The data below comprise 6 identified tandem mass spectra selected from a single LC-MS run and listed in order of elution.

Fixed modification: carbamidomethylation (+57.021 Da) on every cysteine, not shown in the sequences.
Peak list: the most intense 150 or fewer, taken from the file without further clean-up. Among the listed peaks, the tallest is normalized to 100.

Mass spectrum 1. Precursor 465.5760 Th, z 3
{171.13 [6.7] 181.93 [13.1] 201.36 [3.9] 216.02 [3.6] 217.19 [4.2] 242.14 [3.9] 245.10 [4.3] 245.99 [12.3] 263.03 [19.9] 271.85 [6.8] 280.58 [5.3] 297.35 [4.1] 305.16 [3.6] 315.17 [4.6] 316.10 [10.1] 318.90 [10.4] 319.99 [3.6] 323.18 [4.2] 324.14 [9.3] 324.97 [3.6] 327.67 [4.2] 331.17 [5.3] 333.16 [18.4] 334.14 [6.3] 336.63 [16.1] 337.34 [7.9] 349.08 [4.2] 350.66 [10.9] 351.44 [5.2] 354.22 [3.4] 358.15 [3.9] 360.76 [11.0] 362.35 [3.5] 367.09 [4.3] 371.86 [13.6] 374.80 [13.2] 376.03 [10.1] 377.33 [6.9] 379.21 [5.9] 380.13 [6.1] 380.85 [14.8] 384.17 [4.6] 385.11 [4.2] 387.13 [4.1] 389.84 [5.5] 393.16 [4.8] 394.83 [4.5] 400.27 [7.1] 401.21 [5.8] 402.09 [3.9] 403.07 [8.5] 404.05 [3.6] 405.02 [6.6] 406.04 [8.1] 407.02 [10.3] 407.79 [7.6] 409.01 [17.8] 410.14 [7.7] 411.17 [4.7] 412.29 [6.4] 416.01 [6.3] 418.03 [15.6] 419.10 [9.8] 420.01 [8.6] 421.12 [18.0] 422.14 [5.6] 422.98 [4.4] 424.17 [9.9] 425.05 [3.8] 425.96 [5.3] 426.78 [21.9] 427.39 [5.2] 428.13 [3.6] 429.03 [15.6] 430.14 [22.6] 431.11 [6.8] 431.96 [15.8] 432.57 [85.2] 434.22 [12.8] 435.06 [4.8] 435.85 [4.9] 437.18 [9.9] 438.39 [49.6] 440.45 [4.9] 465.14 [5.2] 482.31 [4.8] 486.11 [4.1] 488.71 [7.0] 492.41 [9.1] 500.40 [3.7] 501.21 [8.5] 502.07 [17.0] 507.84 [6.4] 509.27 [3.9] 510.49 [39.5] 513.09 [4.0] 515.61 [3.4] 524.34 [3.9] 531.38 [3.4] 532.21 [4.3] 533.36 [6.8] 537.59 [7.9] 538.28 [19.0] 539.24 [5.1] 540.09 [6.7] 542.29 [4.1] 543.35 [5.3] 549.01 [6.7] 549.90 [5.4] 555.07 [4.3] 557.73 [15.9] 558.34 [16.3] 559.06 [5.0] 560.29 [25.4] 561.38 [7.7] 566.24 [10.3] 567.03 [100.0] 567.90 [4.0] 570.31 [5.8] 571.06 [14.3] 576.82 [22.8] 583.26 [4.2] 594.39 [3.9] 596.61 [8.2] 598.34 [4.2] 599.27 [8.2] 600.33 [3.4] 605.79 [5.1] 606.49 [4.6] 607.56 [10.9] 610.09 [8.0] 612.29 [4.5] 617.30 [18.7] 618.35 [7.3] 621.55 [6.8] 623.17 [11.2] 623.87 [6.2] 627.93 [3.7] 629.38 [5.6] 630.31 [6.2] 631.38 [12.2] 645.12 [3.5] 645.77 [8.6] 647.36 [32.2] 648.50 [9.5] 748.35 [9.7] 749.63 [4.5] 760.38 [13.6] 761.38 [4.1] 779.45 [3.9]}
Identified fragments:
ion	m/z
y3	333.16
y5	560.29
y6	647.36
y6^2+	324.14
y9^2+	510.49
y10^2+	567.03
b2	263.03
b5	617.30
b6	748.35
b6^2+	374.80
b5-H2O	599.27
y5 13C	561.38
b5-H2O 13C	600.33
b5 13C	618.35
y6 13C	648.50
Interpretation: DM[+15.9949]IKIMSQVRAS [confident]
Calculated mass: 1393.7058 Da; Backbone bonds with an ion: 6 of 11; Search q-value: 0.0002; Precursor neutral mass: 1393.706 Da

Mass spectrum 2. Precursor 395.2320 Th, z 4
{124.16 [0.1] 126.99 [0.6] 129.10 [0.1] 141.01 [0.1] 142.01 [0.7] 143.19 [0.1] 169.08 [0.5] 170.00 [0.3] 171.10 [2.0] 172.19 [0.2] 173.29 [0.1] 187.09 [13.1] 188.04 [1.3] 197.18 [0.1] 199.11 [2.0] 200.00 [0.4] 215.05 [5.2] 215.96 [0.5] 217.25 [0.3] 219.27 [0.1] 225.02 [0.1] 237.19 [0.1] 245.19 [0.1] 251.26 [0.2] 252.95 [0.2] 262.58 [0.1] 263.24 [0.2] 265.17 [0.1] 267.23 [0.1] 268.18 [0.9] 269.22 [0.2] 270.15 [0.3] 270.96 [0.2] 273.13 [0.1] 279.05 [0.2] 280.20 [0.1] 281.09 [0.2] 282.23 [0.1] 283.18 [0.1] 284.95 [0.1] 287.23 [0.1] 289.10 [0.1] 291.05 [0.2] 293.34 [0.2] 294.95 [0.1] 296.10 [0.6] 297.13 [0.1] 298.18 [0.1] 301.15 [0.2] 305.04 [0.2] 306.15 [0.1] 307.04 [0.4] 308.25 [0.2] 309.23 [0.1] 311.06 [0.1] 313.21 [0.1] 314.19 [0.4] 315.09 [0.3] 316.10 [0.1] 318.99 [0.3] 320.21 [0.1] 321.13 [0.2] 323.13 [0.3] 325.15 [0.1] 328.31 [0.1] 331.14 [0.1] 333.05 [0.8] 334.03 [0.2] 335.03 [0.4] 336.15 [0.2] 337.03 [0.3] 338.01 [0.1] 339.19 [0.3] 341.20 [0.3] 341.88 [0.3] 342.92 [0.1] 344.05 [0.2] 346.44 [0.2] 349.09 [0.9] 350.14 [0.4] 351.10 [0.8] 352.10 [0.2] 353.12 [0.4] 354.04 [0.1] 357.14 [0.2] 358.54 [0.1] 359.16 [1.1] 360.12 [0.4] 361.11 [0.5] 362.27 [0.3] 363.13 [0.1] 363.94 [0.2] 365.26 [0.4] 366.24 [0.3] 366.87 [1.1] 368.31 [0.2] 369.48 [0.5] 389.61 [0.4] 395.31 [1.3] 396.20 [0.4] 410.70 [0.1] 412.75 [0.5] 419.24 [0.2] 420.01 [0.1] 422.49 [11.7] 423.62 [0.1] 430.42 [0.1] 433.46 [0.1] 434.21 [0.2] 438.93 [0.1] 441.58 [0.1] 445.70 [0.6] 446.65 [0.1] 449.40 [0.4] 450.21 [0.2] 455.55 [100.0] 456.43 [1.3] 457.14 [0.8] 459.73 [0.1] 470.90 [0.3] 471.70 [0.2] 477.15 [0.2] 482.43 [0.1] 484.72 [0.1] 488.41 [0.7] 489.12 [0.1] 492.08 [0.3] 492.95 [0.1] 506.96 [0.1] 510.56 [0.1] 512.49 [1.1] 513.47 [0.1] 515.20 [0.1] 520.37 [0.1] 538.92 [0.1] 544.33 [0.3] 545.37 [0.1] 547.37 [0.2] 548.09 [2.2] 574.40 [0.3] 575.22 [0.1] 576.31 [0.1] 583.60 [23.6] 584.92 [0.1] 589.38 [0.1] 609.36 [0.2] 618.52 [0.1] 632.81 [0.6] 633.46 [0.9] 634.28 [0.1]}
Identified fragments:
ion	m/z
y9^2+	548.09
y10^2+	583.60
y11^3+	422.49
y12^3+	455.55
b2	215.05
a2	187.09
Interpretation: DVVVAAAKKCLYIK [fairly confident]
Calculated mass: 1576.9011 Da; Backbone bonds with an ion: 4 of 13; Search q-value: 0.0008; Precursor neutral mass: 1576.899 Da

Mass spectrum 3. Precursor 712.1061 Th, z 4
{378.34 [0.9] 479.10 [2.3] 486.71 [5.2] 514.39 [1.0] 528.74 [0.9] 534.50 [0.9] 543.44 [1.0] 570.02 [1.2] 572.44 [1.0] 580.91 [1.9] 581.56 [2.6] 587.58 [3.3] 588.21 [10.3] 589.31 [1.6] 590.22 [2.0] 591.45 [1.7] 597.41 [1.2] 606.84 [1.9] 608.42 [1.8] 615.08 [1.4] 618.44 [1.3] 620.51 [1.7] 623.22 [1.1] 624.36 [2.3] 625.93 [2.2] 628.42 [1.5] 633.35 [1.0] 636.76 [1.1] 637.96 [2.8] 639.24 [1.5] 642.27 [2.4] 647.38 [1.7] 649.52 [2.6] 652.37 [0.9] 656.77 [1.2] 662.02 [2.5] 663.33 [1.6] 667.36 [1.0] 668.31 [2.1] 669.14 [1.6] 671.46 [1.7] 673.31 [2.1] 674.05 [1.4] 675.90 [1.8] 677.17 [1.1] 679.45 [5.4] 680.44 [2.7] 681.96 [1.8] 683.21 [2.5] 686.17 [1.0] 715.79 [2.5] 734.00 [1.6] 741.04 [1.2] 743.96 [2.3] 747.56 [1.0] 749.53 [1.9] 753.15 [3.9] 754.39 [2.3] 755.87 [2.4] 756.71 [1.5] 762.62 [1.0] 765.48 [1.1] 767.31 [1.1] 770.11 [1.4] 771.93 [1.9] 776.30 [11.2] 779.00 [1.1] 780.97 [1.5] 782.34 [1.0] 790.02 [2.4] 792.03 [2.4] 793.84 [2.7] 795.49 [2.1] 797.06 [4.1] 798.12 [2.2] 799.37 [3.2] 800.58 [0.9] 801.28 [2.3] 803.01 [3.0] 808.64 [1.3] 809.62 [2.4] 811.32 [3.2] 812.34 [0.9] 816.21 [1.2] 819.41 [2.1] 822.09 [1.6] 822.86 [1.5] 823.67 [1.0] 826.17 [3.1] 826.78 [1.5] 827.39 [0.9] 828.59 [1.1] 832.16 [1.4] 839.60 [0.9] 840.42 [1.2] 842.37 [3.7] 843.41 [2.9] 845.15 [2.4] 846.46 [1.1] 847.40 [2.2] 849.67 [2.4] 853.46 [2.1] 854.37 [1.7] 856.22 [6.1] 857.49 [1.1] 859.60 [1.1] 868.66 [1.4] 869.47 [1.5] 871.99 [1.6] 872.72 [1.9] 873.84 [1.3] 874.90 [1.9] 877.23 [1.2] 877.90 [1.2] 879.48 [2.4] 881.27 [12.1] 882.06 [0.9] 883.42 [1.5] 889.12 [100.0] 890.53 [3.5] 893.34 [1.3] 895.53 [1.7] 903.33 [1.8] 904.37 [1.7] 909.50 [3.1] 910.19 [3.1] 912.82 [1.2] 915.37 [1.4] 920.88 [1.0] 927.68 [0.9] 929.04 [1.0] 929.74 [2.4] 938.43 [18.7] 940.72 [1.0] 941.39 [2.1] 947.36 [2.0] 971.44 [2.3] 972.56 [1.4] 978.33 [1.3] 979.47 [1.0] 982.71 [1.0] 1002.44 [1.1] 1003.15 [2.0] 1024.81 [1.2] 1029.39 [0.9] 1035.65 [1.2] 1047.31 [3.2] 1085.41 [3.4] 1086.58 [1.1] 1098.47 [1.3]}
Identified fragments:
ion	m/z
y13^2+	776.30
y15^2+	881.27
y16^2+	909.50
y17^2+	938.43
b7	842.37
b8	971.44
b10	1085.41
b24^3+	889.12
b8 13C	972.56
b10 13C	1086.58
Interpretation: DHLIEAYEGGPIDLERANVTNKEVY [confident]
Calculated mass: 2844.3930 Da; Backbone bonds with an ion: 6 of 24; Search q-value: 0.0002; Precursor neutral mass: 2844.395 Da

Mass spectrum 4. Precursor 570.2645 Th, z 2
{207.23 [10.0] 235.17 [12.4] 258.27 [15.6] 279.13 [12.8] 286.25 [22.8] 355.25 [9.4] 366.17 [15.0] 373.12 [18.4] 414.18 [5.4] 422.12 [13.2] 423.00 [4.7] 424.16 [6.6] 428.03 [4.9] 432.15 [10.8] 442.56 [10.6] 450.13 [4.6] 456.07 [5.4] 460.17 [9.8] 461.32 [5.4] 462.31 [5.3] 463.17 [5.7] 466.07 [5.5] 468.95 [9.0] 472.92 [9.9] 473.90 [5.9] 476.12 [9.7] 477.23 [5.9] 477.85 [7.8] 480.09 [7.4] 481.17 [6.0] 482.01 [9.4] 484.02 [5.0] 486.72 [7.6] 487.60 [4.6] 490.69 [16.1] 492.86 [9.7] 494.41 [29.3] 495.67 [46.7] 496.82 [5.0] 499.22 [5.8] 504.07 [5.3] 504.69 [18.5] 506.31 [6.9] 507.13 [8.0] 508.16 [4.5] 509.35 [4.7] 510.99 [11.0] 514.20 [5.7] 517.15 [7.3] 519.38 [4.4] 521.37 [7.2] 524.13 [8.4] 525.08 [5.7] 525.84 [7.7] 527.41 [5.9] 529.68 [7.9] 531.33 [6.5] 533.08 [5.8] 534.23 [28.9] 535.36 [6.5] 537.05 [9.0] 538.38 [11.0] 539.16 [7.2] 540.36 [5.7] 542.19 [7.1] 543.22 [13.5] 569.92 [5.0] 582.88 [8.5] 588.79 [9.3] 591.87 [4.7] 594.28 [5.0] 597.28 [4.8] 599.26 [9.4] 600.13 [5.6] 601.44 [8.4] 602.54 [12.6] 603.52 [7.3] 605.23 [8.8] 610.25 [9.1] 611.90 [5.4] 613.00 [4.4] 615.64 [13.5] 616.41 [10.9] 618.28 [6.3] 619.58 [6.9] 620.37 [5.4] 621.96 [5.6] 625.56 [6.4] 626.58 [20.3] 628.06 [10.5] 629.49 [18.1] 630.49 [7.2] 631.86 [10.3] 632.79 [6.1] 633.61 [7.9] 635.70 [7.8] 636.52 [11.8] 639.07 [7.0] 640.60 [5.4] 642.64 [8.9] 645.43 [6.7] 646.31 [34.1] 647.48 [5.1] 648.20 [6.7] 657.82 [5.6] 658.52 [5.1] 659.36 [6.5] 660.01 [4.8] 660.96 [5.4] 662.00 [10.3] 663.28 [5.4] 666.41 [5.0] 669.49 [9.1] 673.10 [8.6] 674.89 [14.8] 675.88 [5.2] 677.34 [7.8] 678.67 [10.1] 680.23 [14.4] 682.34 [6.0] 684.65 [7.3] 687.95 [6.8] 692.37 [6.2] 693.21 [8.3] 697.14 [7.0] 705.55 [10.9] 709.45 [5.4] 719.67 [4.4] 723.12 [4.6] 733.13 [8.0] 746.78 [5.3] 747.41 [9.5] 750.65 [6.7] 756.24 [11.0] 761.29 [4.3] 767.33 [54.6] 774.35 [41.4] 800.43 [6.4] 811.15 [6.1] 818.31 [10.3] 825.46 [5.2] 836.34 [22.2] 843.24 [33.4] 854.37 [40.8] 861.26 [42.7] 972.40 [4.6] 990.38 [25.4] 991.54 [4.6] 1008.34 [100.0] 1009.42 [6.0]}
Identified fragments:
ion	m/z
y2	279.13
y3	366.17
y4	494.41
y6	680.23
y7	767.33
y8	854.37
b3	286.25
b4	373.12
b5	460.17
b6	517.15
b7	646.31
b8	774.35
b9	861.26
b10	1008.34
b4-H2O	355.25
b6-H2O	499.22
b8-H2O	756.24
b9-H2O	843.24
b10-H2O	990.38
b7 13C	647.48
b10-H2O 13C	991.54
b10 13C	1009.42
Interpretation: DGISSGEQSFI [confident]
Calculated mass: 1138.5142 Da; Backbone bonds with an ion: 8 of 10; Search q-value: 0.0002; Precursor neutral mass: 1138.514 Da

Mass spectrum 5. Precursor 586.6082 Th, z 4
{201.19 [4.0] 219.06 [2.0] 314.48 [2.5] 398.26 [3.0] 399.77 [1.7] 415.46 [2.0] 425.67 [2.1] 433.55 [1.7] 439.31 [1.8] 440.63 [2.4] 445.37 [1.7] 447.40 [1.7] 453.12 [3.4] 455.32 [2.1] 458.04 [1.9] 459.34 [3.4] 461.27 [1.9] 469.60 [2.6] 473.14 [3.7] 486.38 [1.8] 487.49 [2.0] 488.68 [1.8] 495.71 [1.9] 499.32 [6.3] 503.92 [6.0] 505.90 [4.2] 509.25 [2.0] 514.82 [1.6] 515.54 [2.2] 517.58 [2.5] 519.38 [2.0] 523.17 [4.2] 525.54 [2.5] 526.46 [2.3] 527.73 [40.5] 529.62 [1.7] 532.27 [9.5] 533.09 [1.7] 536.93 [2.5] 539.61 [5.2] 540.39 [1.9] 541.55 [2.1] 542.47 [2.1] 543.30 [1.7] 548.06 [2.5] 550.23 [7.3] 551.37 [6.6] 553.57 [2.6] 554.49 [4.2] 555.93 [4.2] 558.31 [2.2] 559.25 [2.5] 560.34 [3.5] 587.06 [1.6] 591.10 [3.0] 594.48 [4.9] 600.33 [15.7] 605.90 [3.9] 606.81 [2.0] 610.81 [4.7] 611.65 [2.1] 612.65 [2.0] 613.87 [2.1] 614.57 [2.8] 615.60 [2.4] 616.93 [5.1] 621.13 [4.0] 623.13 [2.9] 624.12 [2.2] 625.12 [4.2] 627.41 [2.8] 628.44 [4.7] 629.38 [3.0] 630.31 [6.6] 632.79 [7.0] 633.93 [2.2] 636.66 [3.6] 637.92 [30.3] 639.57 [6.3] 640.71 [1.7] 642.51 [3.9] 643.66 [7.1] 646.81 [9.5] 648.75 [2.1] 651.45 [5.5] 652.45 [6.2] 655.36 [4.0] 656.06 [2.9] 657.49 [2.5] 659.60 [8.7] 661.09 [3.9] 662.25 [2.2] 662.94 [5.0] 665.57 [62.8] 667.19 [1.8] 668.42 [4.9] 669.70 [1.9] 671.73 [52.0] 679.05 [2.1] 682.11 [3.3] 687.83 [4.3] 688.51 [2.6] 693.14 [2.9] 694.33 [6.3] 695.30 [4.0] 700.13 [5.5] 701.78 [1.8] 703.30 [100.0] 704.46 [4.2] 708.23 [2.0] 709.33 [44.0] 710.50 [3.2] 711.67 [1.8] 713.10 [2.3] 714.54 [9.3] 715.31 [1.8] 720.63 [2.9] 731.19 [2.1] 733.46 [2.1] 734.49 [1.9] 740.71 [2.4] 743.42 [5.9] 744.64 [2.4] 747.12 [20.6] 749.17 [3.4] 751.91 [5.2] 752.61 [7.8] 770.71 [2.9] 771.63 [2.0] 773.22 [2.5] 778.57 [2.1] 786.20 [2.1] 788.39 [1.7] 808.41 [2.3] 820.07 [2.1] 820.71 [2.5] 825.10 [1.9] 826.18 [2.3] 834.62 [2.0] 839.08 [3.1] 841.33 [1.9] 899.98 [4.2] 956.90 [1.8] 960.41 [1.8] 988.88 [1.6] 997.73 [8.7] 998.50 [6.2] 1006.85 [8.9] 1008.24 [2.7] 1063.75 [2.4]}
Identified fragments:
ion	m/z
b18^3+	600.33
b19^3+	637.92
b20^2+	1006.85
b20^3+	671.73
b21^3+	709.33
b22^3+	747.12
y21-H2O^3+	714.54
b20-H2O^2+	997.73
Interpretation: AIKKVGILGATGTVGQRFITLLS [confident]
Calculated mass: 2342.4050 Da; Backbone bonds with an ion: 5 of 22; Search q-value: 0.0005; Precursor neutral mass: 2342.404 Da

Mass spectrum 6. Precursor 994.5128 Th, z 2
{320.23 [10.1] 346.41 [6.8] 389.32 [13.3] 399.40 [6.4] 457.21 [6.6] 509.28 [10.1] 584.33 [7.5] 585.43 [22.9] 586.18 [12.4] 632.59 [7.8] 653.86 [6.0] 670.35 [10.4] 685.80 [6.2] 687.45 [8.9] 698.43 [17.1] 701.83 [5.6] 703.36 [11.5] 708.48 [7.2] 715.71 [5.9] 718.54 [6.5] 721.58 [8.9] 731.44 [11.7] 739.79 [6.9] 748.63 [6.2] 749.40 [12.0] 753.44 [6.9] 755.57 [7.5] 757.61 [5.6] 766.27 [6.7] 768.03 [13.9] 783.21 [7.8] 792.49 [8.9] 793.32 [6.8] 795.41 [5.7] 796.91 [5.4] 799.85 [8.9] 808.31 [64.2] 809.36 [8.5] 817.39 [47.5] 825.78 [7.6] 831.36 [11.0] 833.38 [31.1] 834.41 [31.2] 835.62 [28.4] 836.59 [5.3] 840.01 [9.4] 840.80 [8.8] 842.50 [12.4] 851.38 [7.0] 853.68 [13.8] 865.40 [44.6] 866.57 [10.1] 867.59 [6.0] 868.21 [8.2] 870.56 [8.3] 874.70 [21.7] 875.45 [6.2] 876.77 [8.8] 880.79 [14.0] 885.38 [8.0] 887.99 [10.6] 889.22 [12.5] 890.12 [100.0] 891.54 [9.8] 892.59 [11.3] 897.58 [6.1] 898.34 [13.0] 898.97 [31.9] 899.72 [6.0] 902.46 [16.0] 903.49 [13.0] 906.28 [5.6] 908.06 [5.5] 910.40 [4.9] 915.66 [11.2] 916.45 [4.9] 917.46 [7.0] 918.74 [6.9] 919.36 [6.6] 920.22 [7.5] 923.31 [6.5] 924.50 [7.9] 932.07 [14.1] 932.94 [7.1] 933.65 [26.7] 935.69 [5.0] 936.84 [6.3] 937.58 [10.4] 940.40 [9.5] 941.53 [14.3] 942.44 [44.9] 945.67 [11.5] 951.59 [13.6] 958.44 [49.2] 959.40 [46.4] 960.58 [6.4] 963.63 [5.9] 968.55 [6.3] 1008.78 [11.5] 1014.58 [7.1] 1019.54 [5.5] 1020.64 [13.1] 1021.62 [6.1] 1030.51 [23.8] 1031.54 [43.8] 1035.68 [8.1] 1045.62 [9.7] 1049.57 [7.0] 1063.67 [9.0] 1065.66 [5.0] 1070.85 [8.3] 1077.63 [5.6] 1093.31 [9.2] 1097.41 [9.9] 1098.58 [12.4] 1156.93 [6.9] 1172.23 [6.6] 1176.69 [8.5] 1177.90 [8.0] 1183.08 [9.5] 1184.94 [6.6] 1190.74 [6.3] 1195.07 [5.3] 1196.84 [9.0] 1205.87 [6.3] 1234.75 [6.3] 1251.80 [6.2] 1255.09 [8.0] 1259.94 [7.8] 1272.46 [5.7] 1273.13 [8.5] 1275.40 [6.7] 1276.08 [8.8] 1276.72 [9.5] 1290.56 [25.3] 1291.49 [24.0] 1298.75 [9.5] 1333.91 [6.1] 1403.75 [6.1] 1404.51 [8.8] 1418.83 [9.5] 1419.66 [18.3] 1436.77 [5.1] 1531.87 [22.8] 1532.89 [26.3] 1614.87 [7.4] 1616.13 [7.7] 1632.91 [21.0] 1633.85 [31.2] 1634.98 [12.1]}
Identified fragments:
ion	m/z
y4	457.21
y8	958.44
y12	1403.75
y13^2+	795.41
b5	585.43
b8	902.46
b9	1030.51
b12	1418.83
b13	1531.87
b14	1632.91
b15^2+	898.97
b14-H2O	1614.87
a6	670.35
b6 or y6	698.43
y11 or b11	1290.56
b13 13C	1532.89
Interpretation: DLVAWLGFQPYKITYSS [confident]
Calculated mass: 1987.0091 Da; Backbone bonds with an ion: 8 of 16; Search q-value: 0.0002; Precursor neutral mass: 1987.011 Da

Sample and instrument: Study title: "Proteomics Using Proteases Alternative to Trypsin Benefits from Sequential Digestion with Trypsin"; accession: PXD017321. The sample was prepared from Schizosaccharomyces pombe OY26. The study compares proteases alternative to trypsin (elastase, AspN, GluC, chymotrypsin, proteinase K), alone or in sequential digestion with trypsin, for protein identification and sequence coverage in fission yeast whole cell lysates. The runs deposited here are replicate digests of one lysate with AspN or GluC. Sample conditions: strain: oy26; material: whole cell lysate; extract: in-gel digest with AspN. Proteins were subjected to digestion with Asp-N. Acquisition details: instrument LTQ Orbitrap Elite, fragmentation CID. The fragment scans are low resolution (about ±0.5 m/z).